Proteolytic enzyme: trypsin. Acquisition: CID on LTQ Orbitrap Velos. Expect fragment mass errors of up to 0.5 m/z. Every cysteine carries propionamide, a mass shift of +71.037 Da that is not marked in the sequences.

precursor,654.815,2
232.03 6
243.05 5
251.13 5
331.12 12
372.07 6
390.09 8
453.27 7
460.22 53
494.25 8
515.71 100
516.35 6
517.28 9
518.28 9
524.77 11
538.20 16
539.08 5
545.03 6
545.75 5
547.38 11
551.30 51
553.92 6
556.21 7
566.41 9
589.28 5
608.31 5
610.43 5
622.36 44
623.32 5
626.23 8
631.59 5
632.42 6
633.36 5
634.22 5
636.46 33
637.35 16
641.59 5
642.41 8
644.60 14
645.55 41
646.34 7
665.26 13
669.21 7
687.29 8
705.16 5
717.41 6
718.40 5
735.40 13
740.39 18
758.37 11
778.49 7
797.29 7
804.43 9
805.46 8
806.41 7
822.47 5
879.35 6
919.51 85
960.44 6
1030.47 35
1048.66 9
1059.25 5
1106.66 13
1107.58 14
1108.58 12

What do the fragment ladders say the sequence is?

Given a precursor m/z of 654.815 and a charge of 2+, the neutral mass equals 1307.615 Da.

y series, read from the C-terminus, beginning at water plus a proton (19.018):
y2 232.03: +213.01 = a gap, perhaps G + R, or N + V
y3 331.12: +99.09 = V
y4 494.25: +163.13 = Y
y5 551.30: +57.05 = G
y6 622.36: +71.06 = A
y7 735.40: +113.04 = L/I
y8 822.47: +87.07 = S
y9 919.51: +97.04 = P
y10 1048.66: +129.15 = E
The gap from the last y ion to the whole peptide (MH+) is 259.96, which corresponds to a gap, perhaps E + M, or F + L/I, or L/I + M(+15.99), or P + Y

b ions: N-terminus first, starting mass one proton (1.007):
b 390.09: +389.08 = a gap of unknown composition
b 687.29: +297.20 = a gap of unknown composition
b 758.37: +71.08 = A

Reading, N- to C-terminus: [259.96 Da]EPSLAGYV[213.01 Da] (unresolved stretches are given as masses). Read L as L or I.

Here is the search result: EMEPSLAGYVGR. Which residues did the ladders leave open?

259.96 Da is EM, whose residues add up to 260.083.
213.01 Da is GR, whose residues add up to 213.123.
Peptide mass: 1307.618 Da (calculated).

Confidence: 99%
Fragment matches: 232.03 y2, 243.05 b2-H2O, 331.12 y3, 372.07 b3-H2O, 390.09 b3, 460.22 y9^2, 494.25 y4, 524.77 y10^2, 551.30 y5, 556.21 b5-H2O, 622.36 y6, 623.32 y6+i, 645.55 precursor-H2O^2, 669.21 b6-H2O, 687.29 b6, 717.41 y7-H2O, 735.40 y7, 740.39 b7-H2O, 758.37 b7, 797.29 b8-H2O, 804.43 y8-H2O, 822.47 y8, 919.51 y9, 960.44 b9-H2O, 1048.66 y10